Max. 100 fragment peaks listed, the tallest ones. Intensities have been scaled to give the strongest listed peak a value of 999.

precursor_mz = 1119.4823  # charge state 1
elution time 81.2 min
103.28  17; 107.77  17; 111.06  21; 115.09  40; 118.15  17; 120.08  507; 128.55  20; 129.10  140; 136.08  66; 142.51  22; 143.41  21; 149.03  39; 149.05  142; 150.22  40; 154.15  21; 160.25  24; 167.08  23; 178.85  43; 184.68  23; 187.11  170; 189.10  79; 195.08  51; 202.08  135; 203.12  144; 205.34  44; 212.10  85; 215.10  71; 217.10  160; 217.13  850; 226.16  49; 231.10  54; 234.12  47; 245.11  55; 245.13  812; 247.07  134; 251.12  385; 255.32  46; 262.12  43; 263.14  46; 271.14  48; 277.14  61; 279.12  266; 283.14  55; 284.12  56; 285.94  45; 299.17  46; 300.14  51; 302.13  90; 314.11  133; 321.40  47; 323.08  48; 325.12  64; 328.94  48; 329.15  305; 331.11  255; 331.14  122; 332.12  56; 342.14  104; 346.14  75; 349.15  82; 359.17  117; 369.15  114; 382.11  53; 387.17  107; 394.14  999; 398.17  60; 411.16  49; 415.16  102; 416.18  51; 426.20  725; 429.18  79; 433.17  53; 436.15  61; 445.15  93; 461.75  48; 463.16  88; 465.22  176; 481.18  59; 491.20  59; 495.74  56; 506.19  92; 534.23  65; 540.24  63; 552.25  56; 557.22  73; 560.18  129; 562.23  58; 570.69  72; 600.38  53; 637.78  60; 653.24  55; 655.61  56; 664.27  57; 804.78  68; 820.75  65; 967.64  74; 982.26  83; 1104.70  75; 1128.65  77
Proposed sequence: FMDVSNPFY (confidence 95%)
Precursor error: +0.7 ppm
Share of listed intensity explained: 34%
Bonds covered: 5 of 8
Observed mass: 1118.475 Da
Residues the ladder does not order: F1-M2, V4-S5, F8-Y9
Peaks accounted for: 329.15: y2, 426.20: y3, 540.24: y4, 279.12: b2, 394.14: b3, 562.23: b5-H2O, 251.12: a2, 284.12: internal DVS-H2O, 302.13: internal DVS, 346.14: internal MDV, 359.17: internal NPF, 416.18: internal DVSN, 433.17: internal MDVS, 120.08: imm F, 136.08: imm Y

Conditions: This one is from Homo sapiens. The study asks whether proteasome-catalyzed peptide cis-splicing generates HLA class I-bound HIV-1 epitopes on infected cells. HLA-I peptides were immunoprecipitated from HIV-1-infected and uninfected human cell lines (C8166 T cells and CD4.221 single HLA allele transfectants) and sequenced de novo by LC-MS/MS to find spliced viral peptides. The sample: strain: C8166; material: T cell line cells; treatment: uninfected; extract: HLA class I-bound peptides (W6/32 immunoprecipitation). The analysis was done without digesting the sample with a protease. The instrument used was Orbitrap Fusion Lumos.